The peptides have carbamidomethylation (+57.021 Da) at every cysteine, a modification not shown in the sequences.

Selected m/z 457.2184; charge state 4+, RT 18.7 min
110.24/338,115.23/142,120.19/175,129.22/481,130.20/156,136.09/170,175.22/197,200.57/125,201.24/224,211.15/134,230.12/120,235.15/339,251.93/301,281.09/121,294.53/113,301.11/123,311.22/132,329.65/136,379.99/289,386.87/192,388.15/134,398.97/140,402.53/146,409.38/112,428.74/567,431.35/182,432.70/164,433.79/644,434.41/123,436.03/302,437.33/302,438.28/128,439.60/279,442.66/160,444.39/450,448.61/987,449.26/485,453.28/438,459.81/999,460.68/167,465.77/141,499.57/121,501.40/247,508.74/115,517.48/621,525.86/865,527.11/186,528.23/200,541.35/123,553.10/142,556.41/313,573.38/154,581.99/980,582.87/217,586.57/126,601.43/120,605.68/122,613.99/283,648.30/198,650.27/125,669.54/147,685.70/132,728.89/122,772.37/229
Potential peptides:
#1 NHGAFHEDCTVGIGRR, secure
Molecular formula: C75H116N28O24S; Theoretical neutral mass: 1824.8438 Da; Mass error: +0.4 ppm; Intensity explained: 33%; Bonds covered: 7 of 15; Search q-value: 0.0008; Source protein: NADPH-dependent 7-cyano-7-deazaguanine reductase (queF, A9W6G8); Protein positions: 87-102; Taxon: Methylorubrum extorquens; Observed mass: 1824.844 Da; Residues the ladder does not order: N1-H2, G3-A4, C9-I13, G14-R16
What each peak is: y(3) 388.15 | y(8)++ 459.81 | y(9)++ 517.48 | y(10)++ 581.99 | y(11)++ 650.27 | y(11)+++ 433.79 | b(2) 251.93 | b(4) 379.99 | b(5) 527.11 | a(3) 281.09 | y(14)+++ or b(9)-H2O++ 525.86 | Imm-H 110.24

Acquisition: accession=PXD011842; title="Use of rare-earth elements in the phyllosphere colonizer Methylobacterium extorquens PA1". Sample source (organism): Methylorubrum extorquens PA1. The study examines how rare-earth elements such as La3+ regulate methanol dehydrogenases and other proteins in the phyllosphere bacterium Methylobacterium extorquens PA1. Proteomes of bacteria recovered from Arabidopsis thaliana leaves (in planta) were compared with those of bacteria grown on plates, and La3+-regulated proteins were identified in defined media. The peptides result from digestion with trypsin. Peptides were fragmented with HCD and the spectra were recorded on Orbitrap Fusion. The fragment scans are low resolution (about ±0.5 m/z).